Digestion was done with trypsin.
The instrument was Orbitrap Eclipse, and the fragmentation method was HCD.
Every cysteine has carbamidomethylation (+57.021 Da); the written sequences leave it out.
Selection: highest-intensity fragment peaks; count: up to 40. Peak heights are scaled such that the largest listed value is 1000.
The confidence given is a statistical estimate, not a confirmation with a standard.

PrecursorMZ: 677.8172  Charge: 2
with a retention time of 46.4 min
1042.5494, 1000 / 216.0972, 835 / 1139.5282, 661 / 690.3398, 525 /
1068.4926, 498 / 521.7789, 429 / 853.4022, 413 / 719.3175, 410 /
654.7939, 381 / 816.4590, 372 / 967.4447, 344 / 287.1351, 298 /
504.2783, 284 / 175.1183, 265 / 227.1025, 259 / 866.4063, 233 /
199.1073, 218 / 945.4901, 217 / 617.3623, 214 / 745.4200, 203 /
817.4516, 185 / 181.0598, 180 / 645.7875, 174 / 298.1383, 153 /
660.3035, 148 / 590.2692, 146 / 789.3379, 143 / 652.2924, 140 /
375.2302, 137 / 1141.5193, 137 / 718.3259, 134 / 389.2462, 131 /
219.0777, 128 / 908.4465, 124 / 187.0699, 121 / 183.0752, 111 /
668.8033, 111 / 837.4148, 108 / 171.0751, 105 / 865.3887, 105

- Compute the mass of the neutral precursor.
  1353.620 Da [(m/z − 1.00728) × 2].

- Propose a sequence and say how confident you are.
  SQATNYGEDLTR (confidence 0.99)

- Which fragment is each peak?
  175.1183  y1
187.0699  int GE
216.0972  b2
287.1351  b3
389.2462  y3
504.2783  y4
668.8033  precursor-H2O^2
690.3398  y6
853.4022  y7
967.4447  y8
1068.4926  y9
1139.5282  y10

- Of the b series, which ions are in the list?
  b2 and b3.

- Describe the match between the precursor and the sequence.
  Calc. m/z 677.8153, error +2.8 ppm.

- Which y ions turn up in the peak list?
  y1, y3, y4, y6, y7, y8, y9 and y10.